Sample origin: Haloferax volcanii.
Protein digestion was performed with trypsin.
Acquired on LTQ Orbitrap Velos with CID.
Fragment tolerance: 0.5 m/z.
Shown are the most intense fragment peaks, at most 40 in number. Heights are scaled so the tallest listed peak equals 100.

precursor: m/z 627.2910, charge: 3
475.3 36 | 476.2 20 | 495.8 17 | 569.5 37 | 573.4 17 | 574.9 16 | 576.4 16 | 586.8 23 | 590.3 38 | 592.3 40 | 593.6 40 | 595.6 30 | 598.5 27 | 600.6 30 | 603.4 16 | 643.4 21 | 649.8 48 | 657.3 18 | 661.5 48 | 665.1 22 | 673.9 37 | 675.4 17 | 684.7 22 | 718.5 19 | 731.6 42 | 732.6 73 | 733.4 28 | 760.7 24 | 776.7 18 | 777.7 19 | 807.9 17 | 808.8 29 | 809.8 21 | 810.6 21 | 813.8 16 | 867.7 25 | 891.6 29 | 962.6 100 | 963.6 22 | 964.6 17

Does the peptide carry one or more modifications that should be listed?
Yes, this peptide carries acetylation on the N-terminus.

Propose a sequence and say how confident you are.
[+42.0106]-SVRDEFDAWAADGRDK, probability 99%

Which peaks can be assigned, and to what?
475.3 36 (y4) | 476.2 20 (?) | 495.8 17 (?) | 569.5 37 (?) | 573.4 17 (y5-NH3) | 574.9 16 (b9++) | 576.4 16 (?) | 586.8 23 (?) | 590.3 38 (y5) | 592.3 40 (?) | 593.6 40 (?) | 595.6 30 (?) | 598.5 27 (?) | 600.6 30 (?) | 603.4 16 (?) | 643.4 21 (?) | 649.8 48 (?) | 657.3 18 (?) | 661.5 48 (y6) | 665.1 22 (?) | 673.9 37 (?) | 675.4 17 (?) | 684.7 22 (?) | 718.5 19 (?) | 731.6 42 (?) | 732.6 73 (y7) | 733.4 28 (y7 isotope) | 760.7 24 (?) | 776.7 18 (?) | 777.7 19 (?) | 807.9 17 (?) | 808.8 29 (?) | 809.8 21 (?) | 810.6 21 (?) | 813.8 16 (?) | 867.7 25 (b15++) | 891.6 29 (b7) | 962.6 100 (b8) | 963.6 22 (b8 isotope) | 964.6 17 (?)